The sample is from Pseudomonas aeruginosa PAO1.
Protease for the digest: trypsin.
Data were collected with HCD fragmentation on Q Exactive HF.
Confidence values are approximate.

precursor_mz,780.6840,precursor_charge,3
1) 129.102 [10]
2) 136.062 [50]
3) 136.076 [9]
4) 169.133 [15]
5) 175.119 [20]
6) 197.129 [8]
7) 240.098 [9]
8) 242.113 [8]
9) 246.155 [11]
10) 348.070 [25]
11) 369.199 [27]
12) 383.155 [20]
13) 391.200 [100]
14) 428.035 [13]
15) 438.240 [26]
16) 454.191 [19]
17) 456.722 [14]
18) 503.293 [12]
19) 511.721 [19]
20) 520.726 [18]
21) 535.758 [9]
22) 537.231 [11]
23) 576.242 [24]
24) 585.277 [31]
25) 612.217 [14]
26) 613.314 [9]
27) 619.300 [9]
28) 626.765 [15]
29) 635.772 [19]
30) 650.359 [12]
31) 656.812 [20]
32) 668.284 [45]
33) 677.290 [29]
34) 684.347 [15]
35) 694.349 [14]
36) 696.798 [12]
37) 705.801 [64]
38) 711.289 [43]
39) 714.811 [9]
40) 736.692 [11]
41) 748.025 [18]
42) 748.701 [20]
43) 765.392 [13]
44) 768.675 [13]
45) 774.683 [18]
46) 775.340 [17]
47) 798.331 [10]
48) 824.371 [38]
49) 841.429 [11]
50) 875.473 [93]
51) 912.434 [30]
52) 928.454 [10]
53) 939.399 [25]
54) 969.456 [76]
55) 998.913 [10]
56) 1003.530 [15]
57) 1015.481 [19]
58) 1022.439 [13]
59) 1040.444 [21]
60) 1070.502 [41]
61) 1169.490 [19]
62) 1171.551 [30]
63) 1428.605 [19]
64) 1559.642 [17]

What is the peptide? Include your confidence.
(+42.01)-M(+15.99)RS(+79.97)VVLDTETTGMPVTDGHR - 99%

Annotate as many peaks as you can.
169.13: internal PV-CO, 175.12: y1, 197.13: internal PV, 369.20: y3, 391.20: y7++, 456.72: y8++, 511.72: b8-H2O++, 520.73: b8++, 535.76: y10++, 576.24: b9-H2O++, 585.28: y5, 612.22: b4, 613.31: b5-H3PO4, 626.77: b10-H2O++, 635.77: b10++, 677.29: b11-H2O++, 684.35: y6, 705.80: b12-H2O++, 711.29: b5, 714.81: b12++, 748.03: p-H3PO4+++, 774.68: p-H2O+++, 824.37: b6, 841.43: b7-H3PO4, 912.43: y8, 939.40: b7, 969.46: y9, 1022.44: b8-H2O, 1040.44: b8, 1070.50: y10, 1169.49: b9, 1171.55: y11, 1428.61: b12, 1559.64: b13

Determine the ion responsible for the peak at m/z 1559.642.
m/z 1559.642 is labelled b13, which refers to the first 13 residues (MRSVVLDTETTGM), charge 1+.

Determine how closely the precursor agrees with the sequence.
Compared with the calculated m/z (780.6835), the error amounts to +0.6 ppm.

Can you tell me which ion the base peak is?
Peak at m/z 391.200, assigned y7++: the last 7 residues (PVTDGHR), charge 2+.